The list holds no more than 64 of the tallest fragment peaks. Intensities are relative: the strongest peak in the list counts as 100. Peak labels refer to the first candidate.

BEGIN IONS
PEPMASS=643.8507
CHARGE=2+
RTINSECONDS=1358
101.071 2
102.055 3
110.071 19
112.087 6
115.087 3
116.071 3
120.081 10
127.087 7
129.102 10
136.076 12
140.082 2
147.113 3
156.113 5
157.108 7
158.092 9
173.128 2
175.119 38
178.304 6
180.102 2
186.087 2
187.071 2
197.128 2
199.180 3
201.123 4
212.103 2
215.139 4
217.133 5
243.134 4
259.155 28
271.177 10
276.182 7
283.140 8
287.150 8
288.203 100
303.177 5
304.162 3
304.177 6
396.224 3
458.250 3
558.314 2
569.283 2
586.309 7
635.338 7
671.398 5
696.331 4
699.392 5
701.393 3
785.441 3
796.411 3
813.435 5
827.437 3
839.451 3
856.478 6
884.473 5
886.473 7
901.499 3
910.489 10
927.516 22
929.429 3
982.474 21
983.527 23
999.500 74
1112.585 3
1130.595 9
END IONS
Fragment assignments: 175.119 (y1+ +R) | 288.203 (y2+ +L) | 701.393 (y6+) | 886.473 (y8+ +GQ) | 983.527 (y9+ +P) | 1130.595 (y10+ +F) | 304.177 (b2+ +RF) | 458.250 (b4+ +PG) | 586.309 (b5+ +Q) | 699.392 (b6+ +L) | 813.435 (b7+ +N) | 884.473 (b8+ +A) | 999.500 (b9+ +D) | 1112.585 (b10+ +L) | 157.108 (y1-H2O+) | 158.092 (y1-NH3+) | 271.177 (y2-NH3+) | 287.150 (b2-NH3+) | 569.283 (b5-NH3+) | 796.411 (b7-NH3+) | 982.474 (b9-NH3+) | 276.182 (a2+) | 558.314 (a5+) | 671.398 (a6+) | 785.441 (a7+) | 856.478 (a8+) | 635.338 (prec-NH3++) | 186.087 (int GQ) | 187.071 (int AD) | 283.140 (int PGQ) | 396.224 (int PGQL) | 101.071 (imm Q) | 112.087 (imm R-NH3) | 120.081 (imm F)
Rank 1: RFPGQLNADLR
Match confidence: almost certain
Error: -1.8 ppm
Explained intensity: 69%
Bond coverage: 10 of 10
Measured neutral mass: 1285.687 Da
Specificity: one end was not made by the enzyme
Stretches of unproven order: none

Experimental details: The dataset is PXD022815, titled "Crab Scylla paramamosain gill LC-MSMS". Sampled organism(s): Scylla paramamosain. The peptides result from digestion with trypsin. Acquired on Orbitrap Fusion Lumos with HCD.